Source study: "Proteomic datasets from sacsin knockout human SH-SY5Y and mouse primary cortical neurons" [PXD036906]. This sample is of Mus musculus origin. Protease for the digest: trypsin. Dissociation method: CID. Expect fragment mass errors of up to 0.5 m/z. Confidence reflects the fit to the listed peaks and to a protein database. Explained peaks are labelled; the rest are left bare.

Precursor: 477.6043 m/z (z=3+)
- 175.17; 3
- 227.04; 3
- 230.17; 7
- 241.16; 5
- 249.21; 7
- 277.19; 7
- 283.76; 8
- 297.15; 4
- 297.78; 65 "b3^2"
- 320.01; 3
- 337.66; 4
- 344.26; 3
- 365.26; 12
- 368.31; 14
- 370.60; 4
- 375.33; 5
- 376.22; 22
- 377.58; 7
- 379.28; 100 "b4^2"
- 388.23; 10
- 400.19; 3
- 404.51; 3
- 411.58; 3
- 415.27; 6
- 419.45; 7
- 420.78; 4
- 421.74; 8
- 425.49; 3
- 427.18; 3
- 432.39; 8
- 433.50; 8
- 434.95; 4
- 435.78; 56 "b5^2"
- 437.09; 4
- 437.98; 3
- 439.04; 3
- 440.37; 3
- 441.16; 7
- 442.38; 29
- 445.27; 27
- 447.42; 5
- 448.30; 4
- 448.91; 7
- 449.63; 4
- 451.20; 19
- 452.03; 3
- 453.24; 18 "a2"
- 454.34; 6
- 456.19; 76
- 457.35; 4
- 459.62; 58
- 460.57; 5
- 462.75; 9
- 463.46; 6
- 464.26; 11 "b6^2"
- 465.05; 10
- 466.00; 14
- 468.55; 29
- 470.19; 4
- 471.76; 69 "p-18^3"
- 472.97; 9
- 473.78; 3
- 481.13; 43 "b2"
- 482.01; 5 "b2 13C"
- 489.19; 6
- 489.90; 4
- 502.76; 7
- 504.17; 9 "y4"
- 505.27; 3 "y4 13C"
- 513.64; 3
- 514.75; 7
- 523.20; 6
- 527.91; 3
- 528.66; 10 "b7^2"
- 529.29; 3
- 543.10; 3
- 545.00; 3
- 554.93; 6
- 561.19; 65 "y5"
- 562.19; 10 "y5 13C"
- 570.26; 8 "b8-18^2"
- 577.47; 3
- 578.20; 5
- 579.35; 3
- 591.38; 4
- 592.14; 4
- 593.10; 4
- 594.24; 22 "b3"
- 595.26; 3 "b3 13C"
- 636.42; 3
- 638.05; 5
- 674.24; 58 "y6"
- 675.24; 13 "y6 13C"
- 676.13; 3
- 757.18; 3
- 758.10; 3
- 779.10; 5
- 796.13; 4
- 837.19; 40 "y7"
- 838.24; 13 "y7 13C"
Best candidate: (tmt)-NHLYLGETVR [very strong]
PTMs: a TMT 6/10/11-plex tag on the N-terminus; Calculated mass: 1429.7881 Da; Intensity explained: 49%; Backbone bonds with an ion: 6 of 9; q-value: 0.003; Organism: Mus musculus; Residues the ladder does not order: N1-H2, T8-R10